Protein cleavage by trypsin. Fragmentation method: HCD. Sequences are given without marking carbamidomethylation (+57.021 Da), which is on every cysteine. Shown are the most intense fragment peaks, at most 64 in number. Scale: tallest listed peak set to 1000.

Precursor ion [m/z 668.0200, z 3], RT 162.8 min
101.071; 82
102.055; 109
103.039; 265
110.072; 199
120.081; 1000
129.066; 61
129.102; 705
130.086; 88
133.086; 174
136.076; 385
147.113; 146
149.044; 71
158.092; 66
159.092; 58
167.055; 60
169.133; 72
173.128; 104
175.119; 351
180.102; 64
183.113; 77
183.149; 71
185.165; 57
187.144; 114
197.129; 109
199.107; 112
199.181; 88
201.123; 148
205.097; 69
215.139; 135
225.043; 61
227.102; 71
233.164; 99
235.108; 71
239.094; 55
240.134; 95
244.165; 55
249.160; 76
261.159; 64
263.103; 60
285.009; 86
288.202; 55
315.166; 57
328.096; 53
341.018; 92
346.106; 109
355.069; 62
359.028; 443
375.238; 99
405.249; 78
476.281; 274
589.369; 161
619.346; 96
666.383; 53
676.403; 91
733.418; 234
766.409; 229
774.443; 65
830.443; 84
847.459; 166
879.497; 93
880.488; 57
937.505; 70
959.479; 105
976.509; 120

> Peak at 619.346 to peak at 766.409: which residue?
They sit 147.063 apart, and that matches phenylalanine (F) (residue mass 147.068).

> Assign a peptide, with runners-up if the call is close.
* KYIVDFLM(+15.99)ENGSITSIR	0.90

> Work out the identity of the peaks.
175.119: y(1) | 288.202: y(2) | 375.238: y(3) | 476.281: y(4) | 589.369: y(5) | 676.403: y(6) | 733.418: y(7) | 847.459: y(8) | 976.509: y(9) | 405.249: b(3) | 619.346: b(5) | 766.409: b(6) | 879.497: b(7) | 158.092: y(1)-17 | 830.443: y(8)-17 | 959.479: y(9)-17 | 173.128: int SI-28 | 183.113: int SI-18 | 187.144: int IT-28 | 197.129: int IT-18 | 201.123: int SI | 215.139: int IT | 233.164: int FL-28 | 235.108: int DF-28 | 261.159: int FL | 263.103: int DF | 102.055: imm(E) | 120.081: imm(F) | 136.076: imm(Y)

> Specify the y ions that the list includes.
y1, y2, y3, y4, y5, y6, y7, y8 and y9.

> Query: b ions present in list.
b3, b5, b6 and b7.

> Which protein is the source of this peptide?
Translation initiation factor eIF2B subunit gamma (EIF2B3, Q9NR50), residues 209 to 225.